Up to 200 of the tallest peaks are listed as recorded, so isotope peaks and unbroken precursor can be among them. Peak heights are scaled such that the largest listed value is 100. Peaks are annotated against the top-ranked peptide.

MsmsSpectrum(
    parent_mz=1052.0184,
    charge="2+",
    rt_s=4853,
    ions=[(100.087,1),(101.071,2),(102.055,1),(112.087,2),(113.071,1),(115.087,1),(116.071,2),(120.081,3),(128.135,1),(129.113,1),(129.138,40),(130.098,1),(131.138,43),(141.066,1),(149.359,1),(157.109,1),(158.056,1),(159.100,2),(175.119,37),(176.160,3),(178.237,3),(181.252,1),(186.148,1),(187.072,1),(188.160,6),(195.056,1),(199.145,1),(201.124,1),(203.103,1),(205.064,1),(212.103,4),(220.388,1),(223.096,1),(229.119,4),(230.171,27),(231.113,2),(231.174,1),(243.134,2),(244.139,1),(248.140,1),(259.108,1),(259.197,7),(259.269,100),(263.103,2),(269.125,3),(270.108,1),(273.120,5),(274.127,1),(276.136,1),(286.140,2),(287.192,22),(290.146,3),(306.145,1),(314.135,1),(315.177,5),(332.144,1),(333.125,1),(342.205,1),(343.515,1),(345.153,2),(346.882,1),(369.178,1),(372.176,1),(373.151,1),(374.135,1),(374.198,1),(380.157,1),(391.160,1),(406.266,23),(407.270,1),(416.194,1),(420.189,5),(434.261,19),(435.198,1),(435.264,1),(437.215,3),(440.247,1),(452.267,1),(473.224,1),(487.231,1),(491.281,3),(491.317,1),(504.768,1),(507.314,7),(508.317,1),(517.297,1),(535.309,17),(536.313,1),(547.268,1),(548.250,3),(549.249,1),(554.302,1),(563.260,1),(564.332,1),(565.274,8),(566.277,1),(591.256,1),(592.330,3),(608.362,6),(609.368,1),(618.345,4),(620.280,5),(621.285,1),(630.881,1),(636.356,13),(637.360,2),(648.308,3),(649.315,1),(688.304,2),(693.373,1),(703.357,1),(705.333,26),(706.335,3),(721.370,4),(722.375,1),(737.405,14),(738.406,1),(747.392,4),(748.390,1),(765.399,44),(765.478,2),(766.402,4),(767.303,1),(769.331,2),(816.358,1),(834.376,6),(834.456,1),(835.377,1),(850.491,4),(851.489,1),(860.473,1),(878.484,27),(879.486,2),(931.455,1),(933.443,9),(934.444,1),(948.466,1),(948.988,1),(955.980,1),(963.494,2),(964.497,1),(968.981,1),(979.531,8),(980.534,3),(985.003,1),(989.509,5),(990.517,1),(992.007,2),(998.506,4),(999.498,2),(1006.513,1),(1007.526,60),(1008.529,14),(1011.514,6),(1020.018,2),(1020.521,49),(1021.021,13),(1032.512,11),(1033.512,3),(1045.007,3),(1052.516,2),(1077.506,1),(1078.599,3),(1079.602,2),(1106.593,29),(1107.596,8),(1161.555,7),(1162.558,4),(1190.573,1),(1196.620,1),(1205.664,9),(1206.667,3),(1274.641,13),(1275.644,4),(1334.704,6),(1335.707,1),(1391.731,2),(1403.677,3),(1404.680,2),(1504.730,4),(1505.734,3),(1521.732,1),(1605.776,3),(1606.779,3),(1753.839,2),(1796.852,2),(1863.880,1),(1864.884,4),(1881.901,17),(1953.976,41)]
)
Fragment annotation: y1 = 175.119; y2 = 290.146; y3 = 437.215; y4 = 565.274; y6 = 769.331; b1 = 287.192; b2 = 434.261; b3 = 535.309; b4 = 636.356; b5 = 765.399; b6 = 878.484; b7 = 1007.526; b8 = 1106.593; b9 = 1205.664; b10 = 1334.704; b11 = 1391.731; y1-H2O = 157.109; y2-NH3 = 273.120; y3-NH3 = 420.189; y4-H2O = 547.268; y4-NH3 = 548.250; y5-CH4SO = 648.308; y6-CH4SO = 705.333; y7-CH4SO = 834.376; y8-CH4SO = 933.443; y9-CH4SO = 1032.512; y10-CH4SO = 1161.555; y11-CH4SO = 1274.641; y12-CH4SO = 1403.677; y13-CH4SO = 1504.730; y14-CH4SO = 1605.776; b3-H2O = 517.297; b4-H2O = 618.345; b5-H2O = 747.392; b6-H2O = 860.473; b7-H2O = 989.509; b14-NH3 = 1796.852; a1 = 259.197; a2 = 406.266; a3 = 507.314; a4 = 608.362; a5 = 737.405; a6 = 850.491; a7 = 979.531; a8 = 1078.599; p-CH4SO++ = 1020.018; int. EG = 187.072; int. VV = 199.145; int. EV-CO = 201.124; int. TT = 203.103; int. GM(ox) = 205.064; int. EV = 229.119; int. EL = 243.134; int. QF-CO = 248.140; int. FD = 263.103; int. QF = 276.136; int. VEG = 286.140; int. TTE-H2O = 314.135; int. TTE = 332.144; int. GM(ox)Q = 333.125; int. LEV = 342.205; int. ELE = 372.176; int. QFD = 391.160; int. TELE = 473.224; imm(Q) = 101.071; imm(E) = 102.055; imm(R-NH3) = 112.087; imm(F) = 120.081; imm(R) = 129.113; whole tag = 230.171; reporter = 128.135; reporter = 129.138; reporter = 131.138; whole tag 13C = 231.174; int. EL 13C = 244.139; y2-NH3 13C = 274.127; a2 13C = 407.270; b2 13C = 435.264; a3 13C = 508.317; b3 13C = 536.313; y4-NH3 13C = 549.249; y4 13C = 566.277; a4 13C = 609.368; b4 13C = 637.360; y5-CH4SO 13C = 649.315; y6-CH4SO 13C = 706.335; a5 13C = 738.406; b5-H2O 13C = 748.390; b5 13C = 766.402; y7-CH4SO 13C = 835.377; a6 13C = 851.489; b6 13C = 879.486; y8-CH4SO 13C = 934.444; a7 13C = 980.534; b7-H2O 13C = 990.517; b7 13C = 1008.529; y9-CH4SO 13C = 1033.512; a8 13C = 1079.602; b8 13C = 1107.596; y10-CH4SO 13C = 1162.558; b9 13C = 1206.667; y11-CH4SO 13C = 1275.644; b10 13C = 1335.707; y12-CH4SO 13C = 1404.680; y13-CH4SO 13C = 1505.734; y14-CH4SO 13C = 1606.779
Proposed peptides:
1) (tmt)-GFTTELEVVEGM(ox)QFDR (0.99)
Modifications: a TMT 6/10/11-plex tag on the N-terminus and oxidation on M12 | Monoisotopic mass: 2102.0193 Da | Share of listed intensity explained: 67% | Backbone bonds with an ion: 15 of 15 | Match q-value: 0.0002

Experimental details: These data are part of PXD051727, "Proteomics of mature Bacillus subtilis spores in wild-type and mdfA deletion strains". The specimen is from Bacillus subtilis PY79. The sample: strain: PY79; material: mature spores; extract: high pH reversed-phase peptide fraction; fraction: 2. Cleaved with trypsin. Acquisition was done on Orbitrap Fusion.